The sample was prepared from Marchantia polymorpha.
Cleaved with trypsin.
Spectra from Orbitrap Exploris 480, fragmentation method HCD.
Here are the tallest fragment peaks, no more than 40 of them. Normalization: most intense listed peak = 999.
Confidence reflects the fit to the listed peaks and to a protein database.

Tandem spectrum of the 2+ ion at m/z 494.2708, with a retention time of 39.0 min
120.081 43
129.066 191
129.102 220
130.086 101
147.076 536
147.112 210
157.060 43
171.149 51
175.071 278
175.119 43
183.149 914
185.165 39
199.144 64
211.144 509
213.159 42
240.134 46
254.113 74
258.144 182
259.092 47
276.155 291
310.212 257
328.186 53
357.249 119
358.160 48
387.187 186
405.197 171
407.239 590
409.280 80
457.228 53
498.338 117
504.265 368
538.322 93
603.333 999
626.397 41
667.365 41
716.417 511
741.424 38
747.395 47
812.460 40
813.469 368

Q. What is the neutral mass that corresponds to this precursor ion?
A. Take the m/z, subtract 1.00728, multiply what remains by 2, and you get 986.527 Da.

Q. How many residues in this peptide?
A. The peptide is 9 residues long.

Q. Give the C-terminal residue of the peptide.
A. Residue: lysine (K).

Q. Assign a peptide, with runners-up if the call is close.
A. SSPIVVEEK
Estimated probability: 0.99

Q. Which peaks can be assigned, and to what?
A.
mz,ion
129.102,y1-H2O
130.086,y1-NH3
147.076,a2
147.112,y1
157.060,b2-H2O
171.149,internal VV-CO
175.071,b2
183.149,internal PI-CO
185.165,internal IV-CO
199.144,internal VV
211.144,internal PI
213.159,internal IV
254.113,b3-H2O
258.144,y2-H2O
259.092,internal EE
276.155,y2
310.212,internal PIV
328.186,internal VVE
358.160,internal VEE
387.187,y3-H2O
405.197,y3
407.239,y7^2+
409.280,internal PIVV
457.228,internal VVEE
504.265,y4
538.322,internal PIVVE
603.333,y5
667.365,internal PIVVEE
716.417,y6
813.469,y7